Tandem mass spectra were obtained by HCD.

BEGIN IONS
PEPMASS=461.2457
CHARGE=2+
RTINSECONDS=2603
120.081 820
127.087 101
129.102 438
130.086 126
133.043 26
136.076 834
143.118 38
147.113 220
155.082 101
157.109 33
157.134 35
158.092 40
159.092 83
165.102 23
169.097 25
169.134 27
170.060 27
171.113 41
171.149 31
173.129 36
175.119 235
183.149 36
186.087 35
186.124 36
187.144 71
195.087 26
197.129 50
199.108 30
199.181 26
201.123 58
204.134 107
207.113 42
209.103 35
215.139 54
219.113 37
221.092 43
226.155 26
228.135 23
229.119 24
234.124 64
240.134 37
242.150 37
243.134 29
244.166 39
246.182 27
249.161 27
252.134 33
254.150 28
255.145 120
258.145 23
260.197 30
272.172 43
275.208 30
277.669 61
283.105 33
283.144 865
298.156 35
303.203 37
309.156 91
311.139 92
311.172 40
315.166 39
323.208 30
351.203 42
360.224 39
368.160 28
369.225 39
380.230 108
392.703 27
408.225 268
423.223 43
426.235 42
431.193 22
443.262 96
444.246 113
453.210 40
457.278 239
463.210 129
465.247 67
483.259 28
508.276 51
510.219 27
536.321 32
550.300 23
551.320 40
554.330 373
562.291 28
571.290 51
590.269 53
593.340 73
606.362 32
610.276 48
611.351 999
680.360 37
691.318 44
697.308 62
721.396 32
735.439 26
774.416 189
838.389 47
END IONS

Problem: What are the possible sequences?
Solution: FYGPPGVGK (0.99)

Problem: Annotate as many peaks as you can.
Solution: {"147.11": "y1 +K", "204.13": "y2 +G", "303.20": "y3 +V", "360.22": "y4 +G", "457.28": "y5 +P", "554.33": "y6 +P", "277.67": "y6²⁺", "611.35": "y7 +G", "774.42": "y8 +Y", "311.14": "b2 +FY", "368.16": "b3 +G", "129.10": "y1-H2O", "130.09": "y1-NH3", "186.12": "y2-H2O", "283.14": "a2", "127.09": "GP-CO internal", "155.08": "GP internal", "221.09": "YG internal", "252.13": "GPP internal", "254.15": "PGV internal", "309.16": "GPPG internal", "311.17": "PGVG internal", "351.20": "PPGV internal", "408.23": "PPGVG internal", "120.08": "imm. F", "136.08": "imm. Y"}

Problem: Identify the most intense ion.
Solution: The peak at m/z 611.351 is the ion y7, which here means the last 7 residues (GPPGVGK), charge 1+.

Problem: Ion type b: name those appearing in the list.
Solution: b2 and b3.